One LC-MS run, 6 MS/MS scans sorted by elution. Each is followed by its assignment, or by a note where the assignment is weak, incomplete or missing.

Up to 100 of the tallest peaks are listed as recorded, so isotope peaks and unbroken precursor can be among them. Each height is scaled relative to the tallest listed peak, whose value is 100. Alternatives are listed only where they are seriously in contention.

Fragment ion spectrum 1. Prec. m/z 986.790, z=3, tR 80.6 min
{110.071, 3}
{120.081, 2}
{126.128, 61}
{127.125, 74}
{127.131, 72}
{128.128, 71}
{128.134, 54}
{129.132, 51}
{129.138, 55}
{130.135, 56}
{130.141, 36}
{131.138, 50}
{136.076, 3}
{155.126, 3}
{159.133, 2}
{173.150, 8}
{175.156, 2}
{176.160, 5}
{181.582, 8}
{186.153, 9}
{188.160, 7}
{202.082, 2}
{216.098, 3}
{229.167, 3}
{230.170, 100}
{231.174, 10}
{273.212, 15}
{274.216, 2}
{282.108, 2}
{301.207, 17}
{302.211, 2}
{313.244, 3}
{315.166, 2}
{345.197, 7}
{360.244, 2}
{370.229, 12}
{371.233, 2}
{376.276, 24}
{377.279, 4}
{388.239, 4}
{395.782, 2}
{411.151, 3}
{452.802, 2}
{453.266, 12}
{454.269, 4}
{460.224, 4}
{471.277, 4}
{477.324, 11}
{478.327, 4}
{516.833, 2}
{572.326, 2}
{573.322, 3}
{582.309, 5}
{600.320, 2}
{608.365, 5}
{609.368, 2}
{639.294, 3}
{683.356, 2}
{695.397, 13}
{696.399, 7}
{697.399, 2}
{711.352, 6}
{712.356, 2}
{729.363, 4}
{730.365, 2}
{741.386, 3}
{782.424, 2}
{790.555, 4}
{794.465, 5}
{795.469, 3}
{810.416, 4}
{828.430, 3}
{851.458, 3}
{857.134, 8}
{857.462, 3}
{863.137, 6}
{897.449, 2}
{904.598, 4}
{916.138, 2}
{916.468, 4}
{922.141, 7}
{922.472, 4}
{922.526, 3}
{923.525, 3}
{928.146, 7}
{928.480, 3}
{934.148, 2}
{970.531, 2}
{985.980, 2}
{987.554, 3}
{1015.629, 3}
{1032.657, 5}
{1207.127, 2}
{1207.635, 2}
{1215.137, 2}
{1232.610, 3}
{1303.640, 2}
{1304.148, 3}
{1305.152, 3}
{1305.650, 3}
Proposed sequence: (tmt)-AST(ph)EEVSQERS(ph)ENSIQVSMTK(tmt)
Confidence: very weak
Next best: (tmt)-AST(ph)EEVSQERSENS(ph)IQVSMTK(tmt) [very weak]; (tmt)-AS(ph)TEEVSQERS(ph)ENSIQVSMTK(tmt) [very weak]; (tmt)-AS(ph)TEEVSQERSENS(ph)IQVSMTK(tmt) [very weak]
Peak assignments (first sequence):
- y1, 376.276
- y2, 477.324
- y3, 608.365
- y4, 695.397
- y5, 794.465
- y6, 922.526
- b1, 301.207
- b2, 388.239
- b2-H2O, 370.229
- b3-H3PO4, 471.277
- b4-H3PO4, 600.320
- b5-H3PO4, 729.363
- b6-H3PO4, 828.430
- a1, 273.212
- a2, 360.244
- internal-VSQ, 315.166
- whole tag, 230.170
- tag reporter, 126.128
- tag reporter, 127.125
- tag reporter, 127.131
- tag reporter, 128.128
- tag reporter, 128.134
- tag reporter, 129.132
- tag reporter, 129.138
- tag reporter, 130.135
- tag reporter, 130.141
- tag reporter, 131.138
- whole tag M+1, 231.174
- a1 M+1, 274.216
- b1 M+1, 302.211
- b2-H2O M+1, 371.233
- y1 M+1, 377.279
- y2 M+1, 478.327
- y3 M+1, 609.368
- y4 M+1, 696.399
- y4 M+2, 697.399
- b5-H3PO4 M+1, 730.365
- y5 M+1, 795.469
- y6 M+1, 923.525

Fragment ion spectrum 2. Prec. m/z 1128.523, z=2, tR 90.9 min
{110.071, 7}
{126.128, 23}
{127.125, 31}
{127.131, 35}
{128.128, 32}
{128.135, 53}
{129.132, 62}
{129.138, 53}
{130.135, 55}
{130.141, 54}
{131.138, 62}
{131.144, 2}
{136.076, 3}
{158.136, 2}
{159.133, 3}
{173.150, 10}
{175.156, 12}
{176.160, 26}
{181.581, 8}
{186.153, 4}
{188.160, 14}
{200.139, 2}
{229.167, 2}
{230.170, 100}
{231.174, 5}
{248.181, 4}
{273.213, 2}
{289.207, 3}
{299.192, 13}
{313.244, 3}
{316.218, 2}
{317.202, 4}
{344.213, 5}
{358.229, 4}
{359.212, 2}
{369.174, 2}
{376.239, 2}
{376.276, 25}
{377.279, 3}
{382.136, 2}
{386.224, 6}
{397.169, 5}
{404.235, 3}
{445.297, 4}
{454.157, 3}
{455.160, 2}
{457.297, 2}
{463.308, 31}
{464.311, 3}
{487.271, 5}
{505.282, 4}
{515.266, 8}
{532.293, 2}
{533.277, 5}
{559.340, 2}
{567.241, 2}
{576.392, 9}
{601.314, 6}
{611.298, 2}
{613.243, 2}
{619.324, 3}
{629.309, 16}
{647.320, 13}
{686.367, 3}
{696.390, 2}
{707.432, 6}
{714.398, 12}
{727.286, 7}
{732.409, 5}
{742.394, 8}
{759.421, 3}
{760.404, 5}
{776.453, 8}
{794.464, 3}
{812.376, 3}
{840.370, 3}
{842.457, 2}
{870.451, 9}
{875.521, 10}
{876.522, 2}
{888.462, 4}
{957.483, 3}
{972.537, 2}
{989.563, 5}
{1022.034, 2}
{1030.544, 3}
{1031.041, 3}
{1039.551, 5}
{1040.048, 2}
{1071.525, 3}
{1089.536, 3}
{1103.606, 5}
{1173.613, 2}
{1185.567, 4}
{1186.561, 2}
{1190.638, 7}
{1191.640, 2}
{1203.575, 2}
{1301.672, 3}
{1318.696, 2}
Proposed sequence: (tmt)-S(ph)SENIQSNNVS(ph)MISK(tmt)
Confidence: moderate
Next best: (tmt)-SS(ph)ENIQSNNVS(ph)MISK(tmt) [very weak]
Peak assignments (first sequence):
- y1, 376.276
- y2, 463.308
- y3, 576.392
- y4, 707.432
- b1, 397.169
- b3, 613.243
- b4, 727.286
- b5, 840.370
- y2-H2O, 445.297
- y5-H3PO4, 776.453
- y6-H3PO4, 875.521
- y7-H3PO4, 989.563
- y8-H3PO4, 1103.606
- y9-H3PO4, 1190.638
- y10-H3PO4, 1318.696
- b2-H3PO4, 386.224
- b3-H3PO4, 515.266
- b4-H3PO4, 629.309
- b5-H3PO4, 742.394
- b6-H3PO4, 870.451
- b7-H3PO4, 957.483
- b8-H3PO4, 1071.525
- b9-H3PO4, 1185.567
- a1, 369.174
- a5, 812.376
- whole tag, 230.170
- tag reporter, 126.128
- tag reporter, 127.125
- tag reporter, 127.131
- tag reporter, 128.128
- tag reporter, 128.135
- tag reporter, 129.132
- tag reporter, 129.138
- tag reporter, 130.135
- tag reporter, 130.141
- tag reporter, 131.138
- tag reporter, 131.144
- whole tag M+1, 231.174
- y1 M+1, 377.279
- y2 M+1, 464.311
- y6-H3PO4 M+1, 876.522
- b9-H3PO4 M+1, 1186.561
- y9-H3PO4 M+1, 1191.640

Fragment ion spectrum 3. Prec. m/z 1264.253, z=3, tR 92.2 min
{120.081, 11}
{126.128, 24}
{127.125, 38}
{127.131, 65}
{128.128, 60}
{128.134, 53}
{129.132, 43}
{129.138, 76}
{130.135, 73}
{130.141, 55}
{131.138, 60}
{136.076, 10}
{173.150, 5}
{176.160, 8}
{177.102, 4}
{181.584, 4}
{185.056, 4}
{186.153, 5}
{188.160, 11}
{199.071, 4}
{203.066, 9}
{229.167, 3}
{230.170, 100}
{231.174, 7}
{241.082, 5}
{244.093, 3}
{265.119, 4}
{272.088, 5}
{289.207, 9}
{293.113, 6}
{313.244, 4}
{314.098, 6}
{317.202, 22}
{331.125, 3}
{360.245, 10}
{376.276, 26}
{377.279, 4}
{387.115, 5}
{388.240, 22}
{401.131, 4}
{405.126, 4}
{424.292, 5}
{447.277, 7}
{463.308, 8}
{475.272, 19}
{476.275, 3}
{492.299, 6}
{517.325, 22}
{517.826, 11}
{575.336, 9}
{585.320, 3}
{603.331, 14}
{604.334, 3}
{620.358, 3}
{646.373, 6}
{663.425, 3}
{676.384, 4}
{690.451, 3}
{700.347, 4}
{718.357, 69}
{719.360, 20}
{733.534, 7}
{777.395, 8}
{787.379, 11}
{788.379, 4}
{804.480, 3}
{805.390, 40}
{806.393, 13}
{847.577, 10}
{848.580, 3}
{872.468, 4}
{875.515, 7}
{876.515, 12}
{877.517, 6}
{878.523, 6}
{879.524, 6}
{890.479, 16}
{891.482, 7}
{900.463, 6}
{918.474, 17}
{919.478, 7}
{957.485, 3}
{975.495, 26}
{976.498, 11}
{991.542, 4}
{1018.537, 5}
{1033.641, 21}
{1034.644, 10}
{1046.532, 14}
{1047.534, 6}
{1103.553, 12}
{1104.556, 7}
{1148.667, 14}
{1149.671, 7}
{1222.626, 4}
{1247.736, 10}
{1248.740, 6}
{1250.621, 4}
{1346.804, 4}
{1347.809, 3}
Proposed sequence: (tmt)-SASQDSLGAGFSDSDSDSEY(ph)EVVDGENK(tmt)K(tmt)
Confidence: very weak
Next best: (tmt)-SASQDSLGAGFSDS(ph)DSDSEYEVVDGENK(tmt)K(tmt) [very weak]; (tmt)-SASQDSLGAGFSDSDS(ph)DSEYEVVDGENK(tmt)K(tmt) [very weak]; (tmt)-SASQDSLGAGFSDSDSDS(ph)EYEVVDGENK(tmt)K(tmt) [very weak]
Peak assignments (first sequence):
- y1, 376.276
- y2, 733.534
- y3, 847.577
- y3++, 424.292
- y5, 1033.641
- y5++, 517.325
- y6, 1148.667
- y7, 1247.736
- y8, 1346.804
- b1, 317.202
- b2, 388.240
- b3, 475.272
- b4, 603.331
- b5, 718.357
- b6, 805.390
- b7, 918.474
- b8, 975.495
- b9, 1046.532
- b10, 1103.553
- b11, 1250.621
- b4-H2O, 585.320
- b5-H2O, 700.347
- b6-H2O, 787.379
- b7-H2O, 900.463
- b8-H2O, 957.485
- a1, 289.207
- a2, 360.245
- a3, 447.277
- a4, 575.336
- a6, 777.395
- a7, 890.479
- a9, 1018.537
- a11, 1222.626
- internal-DS-H2O, 185.056
- internal-DS, 203.066
- internal-QD, 244.093
- internal-SQD, 331.125
- internal-SDSD, 405.126
- Imm-F, 120.081
- Imm-Y, 136.076
- whole tag, 230.170
- tag reporter, 126.128
- tag reporter, 127.125
- tag reporter, 127.131
- tag reporter, 128.128
- tag reporter, 128.134
- tag reporter, 129.132
- tag reporter, 129.138
- tag reporter, 130.135
- tag reporter, 130.141
- tag reporter, 131.138
- whole tag M+1, 231.174
- y1 M+1, 377.279
- b3 M+1, 476.275
- y5++ M+1, 517.826
- b4 M+1, 604.334
- b5 M+1, 719.360
- b6-H2O M+1, 788.379
- b6 M+1, 806.393
- y3 M+1, 848.580
- a7 M+1, 891.482
- b7 M+1, 919.478
- b8 M+1, 976.498
- y5 M+1, 1034.644
- b9 M+1, 1047.534
- b10 M+1, 1104.556
- y6 M+1, 1149.671
- y7 M+1, 1248.740
- y8 M+1, 1347.809

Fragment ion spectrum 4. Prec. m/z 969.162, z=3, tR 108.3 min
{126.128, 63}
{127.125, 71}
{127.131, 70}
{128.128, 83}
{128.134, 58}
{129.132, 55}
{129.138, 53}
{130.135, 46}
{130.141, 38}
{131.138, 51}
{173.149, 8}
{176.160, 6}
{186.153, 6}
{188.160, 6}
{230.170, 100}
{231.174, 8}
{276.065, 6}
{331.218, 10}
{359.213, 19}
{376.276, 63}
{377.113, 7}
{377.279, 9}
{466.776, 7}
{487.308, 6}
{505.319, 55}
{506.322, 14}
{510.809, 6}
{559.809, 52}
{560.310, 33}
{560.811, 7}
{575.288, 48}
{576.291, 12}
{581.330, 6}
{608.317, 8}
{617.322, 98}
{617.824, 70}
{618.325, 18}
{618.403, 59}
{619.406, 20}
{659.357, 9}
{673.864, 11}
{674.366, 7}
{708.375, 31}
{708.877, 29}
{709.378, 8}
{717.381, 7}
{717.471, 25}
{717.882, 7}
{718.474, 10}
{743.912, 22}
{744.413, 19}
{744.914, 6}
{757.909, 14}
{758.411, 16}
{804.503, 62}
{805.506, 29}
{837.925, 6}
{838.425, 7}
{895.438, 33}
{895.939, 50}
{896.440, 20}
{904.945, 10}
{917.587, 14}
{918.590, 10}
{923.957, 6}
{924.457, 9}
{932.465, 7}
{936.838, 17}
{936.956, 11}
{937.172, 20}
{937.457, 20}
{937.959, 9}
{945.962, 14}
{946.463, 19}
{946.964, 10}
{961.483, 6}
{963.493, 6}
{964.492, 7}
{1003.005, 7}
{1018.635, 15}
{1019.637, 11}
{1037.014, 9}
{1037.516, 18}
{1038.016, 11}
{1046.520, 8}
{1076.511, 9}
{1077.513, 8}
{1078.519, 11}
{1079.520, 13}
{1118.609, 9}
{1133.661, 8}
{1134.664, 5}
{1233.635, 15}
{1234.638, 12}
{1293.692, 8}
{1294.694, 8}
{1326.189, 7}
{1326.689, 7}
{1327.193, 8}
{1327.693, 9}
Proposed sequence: (tmt)-ETDK(tmt)ADDIS(ph)VC(cam)DTISVIEK(tmt)
Confidence: very strong
Next best: none found
Peak assignments:
- y1, 376.276
- y2, 505.319
- y3, 618.403
- y4, 717.471
- y5, 804.503
- y6, 917.587
- y7, 1018.635
- y8, 1133.661
- y9, 1293.692
- b1, 359.213
- b3, 575.288
- b4++, 466.776
- b6, 1118.609
- b6++, 559.809
- b7, 1233.635
- b7++, 617.322
- b8++, 673.864
- y2-H2O, 487.308
- b7-H2O++, 608.317
- b9-H3PO4++, 708.375
- b10-H3PO4++, 757.909
- b11-H3PO4++, 837.925
- b12-H3PO4++, 895.438
- b13-H3PO4++, 945.962
- a1, 331.218
- prec-NH3+++, 963.493
- internal-C(cam)D, 276.065
- internal-C(cam)DT, 377.113
- internal-DK(tmt)AD, 659.357
- whole tag, 230.170
- tag reporter, 126.128
- tag reporter, 127.125
- tag reporter, 127.131
- tag reporter, 128.128
- tag reporter, 128.134
- tag reporter, 129.132
- tag reporter, 129.138
- tag reporter, 130.135
- tag reporter, 130.141
- tag reporter, 131.138
- whole tag M+1, 231.174
- y1 M+1, 377.279
- y2 M+1, 506.322
- b6++ M+1, 560.310
- b6++ M+2, 560.811
- b3 M+1, 576.291
- b7++ M+1, 617.824
- b7++ M+2, 618.325
- y3 M+1, 619.406
- b8++ M+1, 674.366
- b9-H3PO4++ M+1, 708.877
- b9-H3PO4++ M+2, 709.378
- y4 M+1, 718.474
- b10-H3PO4++ M+1, 758.411
- y5 M+1, 805.506
- b11-H3PO4++ M+1, 838.425
- b12-H3PO4++ M+1, 895.939
- b12-H3PO4++ M+2, 896.440
- y6 M+1, 918.590
- b13-H3PO4++ M+1, 946.463
- b13-H3PO4++ M+2, 946.964
- y7 M+1, 1019.637
- y8 M+1, 1134.664
- b7 M+1, 1234.638
- y9 M+1, 1294.694

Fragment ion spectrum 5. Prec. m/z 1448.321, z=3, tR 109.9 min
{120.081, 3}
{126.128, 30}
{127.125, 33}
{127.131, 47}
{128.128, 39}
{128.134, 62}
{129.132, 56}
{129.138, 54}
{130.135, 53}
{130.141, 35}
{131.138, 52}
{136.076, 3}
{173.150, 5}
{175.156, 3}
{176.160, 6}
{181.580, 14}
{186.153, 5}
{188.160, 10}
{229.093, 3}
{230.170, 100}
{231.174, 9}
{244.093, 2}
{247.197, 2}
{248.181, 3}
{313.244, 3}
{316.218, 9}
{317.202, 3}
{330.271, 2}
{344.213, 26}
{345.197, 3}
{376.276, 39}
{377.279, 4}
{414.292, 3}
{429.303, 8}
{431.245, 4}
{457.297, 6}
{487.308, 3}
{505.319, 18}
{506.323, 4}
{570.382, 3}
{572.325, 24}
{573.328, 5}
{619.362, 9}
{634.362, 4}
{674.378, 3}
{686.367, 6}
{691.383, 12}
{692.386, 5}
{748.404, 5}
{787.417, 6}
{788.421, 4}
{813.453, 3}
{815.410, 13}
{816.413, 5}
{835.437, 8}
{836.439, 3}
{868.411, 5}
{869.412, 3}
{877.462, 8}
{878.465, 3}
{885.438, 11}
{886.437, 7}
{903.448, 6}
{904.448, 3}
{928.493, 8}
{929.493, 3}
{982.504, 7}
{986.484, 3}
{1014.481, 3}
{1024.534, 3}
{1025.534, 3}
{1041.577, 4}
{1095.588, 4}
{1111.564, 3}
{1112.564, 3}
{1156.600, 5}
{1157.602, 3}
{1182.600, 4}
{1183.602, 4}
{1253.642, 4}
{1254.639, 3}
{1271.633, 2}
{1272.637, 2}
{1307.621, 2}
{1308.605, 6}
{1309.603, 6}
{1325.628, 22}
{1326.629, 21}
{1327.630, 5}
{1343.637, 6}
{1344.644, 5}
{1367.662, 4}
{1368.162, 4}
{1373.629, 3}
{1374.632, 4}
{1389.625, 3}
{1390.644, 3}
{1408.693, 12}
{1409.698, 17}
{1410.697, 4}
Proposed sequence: (tmt)-NIDNELIDDRYNESNNNC(cam)SETS(ph)NNLLFSENEK(tmt)
Confidence: very weak
Next best: (tmt)-NIDNELIDDRYNESNNNC(cam)S(ph)ETSNNLLFSENEK(tmt) [very weak]; (tmt)-NIDNELIDDRYNESNNNC(cam)SET(ph)SNNLLFSENEK(tmt) [very weak]; (tmt)-NIDNELIDDRYNES(ph)NNNC(cam)SETSNNLLFSENEK(tmt) [very weak]
Peak assignments (first sequence):
- y1, 376.276
- y2, 505.319
- y3, 619.362
- y4, 748.404
- y5, 835.437
- y6, 982.504
- y7, 1095.588
- b1, 344.213
- b2, 457.297
- b3, 572.325
- b4, 686.367
- b5, 815.410
- b6, 928.493
- b7, 1041.577
- b8, 1156.600
- b9, 1271.633
- y2-H2O, 487.308
- a1, 316.218
- a2, 429.303
- a5, 787.417
- Imm-F, 120.081
- Imm-Y, 136.076
- whole tag, 230.170
- tag reporter, 126.128
- tag reporter, 127.125
- tag reporter, 127.131
- tag reporter, 128.128
- tag reporter, 128.134
- tag reporter, 129.132
- tag reporter, 129.138
- tag reporter, 130.135
- tag reporter, 130.141
- tag reporter, 131.138
- whole tag M+1, 231.174
- y1 M+1, 377.279
- y2 M+1, 506.323
- b3 M+1, 573.328
- a5 M+1, 788.421
- b5 M+1, 816.413
- y5 M+1, 836.439
- b6 M+1, 929.493
- b8 M+1, 1157.602
- b9 M+1, 1272.637

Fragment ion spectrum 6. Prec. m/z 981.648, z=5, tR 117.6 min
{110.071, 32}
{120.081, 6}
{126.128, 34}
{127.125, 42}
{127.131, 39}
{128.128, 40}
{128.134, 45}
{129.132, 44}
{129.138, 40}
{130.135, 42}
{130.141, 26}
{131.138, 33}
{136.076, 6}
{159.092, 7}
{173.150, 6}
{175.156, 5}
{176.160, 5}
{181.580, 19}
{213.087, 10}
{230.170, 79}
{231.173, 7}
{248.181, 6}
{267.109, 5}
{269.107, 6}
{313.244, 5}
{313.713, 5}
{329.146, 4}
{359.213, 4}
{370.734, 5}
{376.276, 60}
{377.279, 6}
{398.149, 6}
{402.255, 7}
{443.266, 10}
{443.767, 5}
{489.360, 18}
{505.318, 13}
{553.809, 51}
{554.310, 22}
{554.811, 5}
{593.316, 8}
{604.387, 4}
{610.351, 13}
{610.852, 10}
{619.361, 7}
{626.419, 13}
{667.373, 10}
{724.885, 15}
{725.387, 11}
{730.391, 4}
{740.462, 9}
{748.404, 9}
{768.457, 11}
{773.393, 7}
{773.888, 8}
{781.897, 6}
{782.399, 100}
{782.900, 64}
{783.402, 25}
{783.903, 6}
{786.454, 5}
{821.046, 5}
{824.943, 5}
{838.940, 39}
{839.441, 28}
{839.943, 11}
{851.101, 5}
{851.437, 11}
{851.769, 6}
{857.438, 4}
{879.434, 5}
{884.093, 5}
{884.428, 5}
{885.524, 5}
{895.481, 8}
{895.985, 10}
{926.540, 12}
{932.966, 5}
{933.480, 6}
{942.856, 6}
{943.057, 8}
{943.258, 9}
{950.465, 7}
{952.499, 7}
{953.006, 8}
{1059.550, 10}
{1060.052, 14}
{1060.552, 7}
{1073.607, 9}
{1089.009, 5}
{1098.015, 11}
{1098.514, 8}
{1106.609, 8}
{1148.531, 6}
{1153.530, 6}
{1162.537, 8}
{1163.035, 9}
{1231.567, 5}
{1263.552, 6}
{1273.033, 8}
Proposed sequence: (tmt)-K(tmt)SETSDINDDLINVDMHEFS(ph)NNEK(tmt)DES(ph)SDENEK(tmt)
Confidence: moderate
Next best: (tmt)-K(tmt)SETSDINDDLINVDMHEFS(ph)NNEK(tmt)DESS(ph)DENEK(tmt) [very weak]
Peak assignments (first sequence):
- y1, 376.276
- y2, 505.318
- y3, 619.361
- y4, 748.404
- y6, 950.465
- b3++, 402.255
- b6, 1106.609
- b6++, 553.809
- b7++, 610.351
- b8++, 667.373
- b9++, 724.885
- b10++, 782.399
- b11++, 838.940
- b12++, 895.481
- b13++, 952.499
- b15++, 1059.550
- y4-H2O, 730.391
- y8-H3PO4, 1148.531
- y9-H3PO4, 1263.552
- b10-H2O++, 773.393
- b10-NH3++, 773.888
- internal-HE, 267.109
- internal-MH, 269.107
- internal-NVD, 329.146
- internal-MHE, 398.149
- Imm-H, 110.071
- Imm-F, 120.081
- whole tag, 230.170
- tag reporter, 126.128
- tag reporter, 127.125
- tag reporter, 127.131
- tag reporter, 128.128
- tag reporter, 128.134
- tag reporter, 129.132
- tag reporter, 129.138
- tag reporter, 130.135
- tag reporter, 130.141
- tag reporter, 131.138
- whole tag M+1, 231.173
- y1 M+1, 377.279
- b6++ M+1, 554.310
- b6++ M+2, 554.811
- b7++ M+1, 610.852
- b9++ M+1, 725.387
- b10++ M+1, 782.900
- b10++ M+2, 783.402
- b10++ M+3, 783.903
- b11++ M+1, 839.441
- b11++ M+2, 839.943
- b12++ M+1, 895.985
- b13++ M+1, 953.006
- b15++ M+1, 1060.052
- b15++ M+2, 1060.552

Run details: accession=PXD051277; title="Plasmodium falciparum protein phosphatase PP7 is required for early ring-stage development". Sampled organism(s): Plasmodium falciparum 3D7. Saponin-lysed schizont pellets, urea lysis, LysC/trypsin digestion, TMT10plex labelling and pooling, SMOAC (TiO2 then Fe-NTA) phosphopeptide enrichment, basic reversed-phase fractionation; Orbitrap Eclipse with HCD MS2 or SPS-MS3 acquisition. Protease used: trypsin. Fragmentation: HCD; instrument: Orbitrap Eclipse.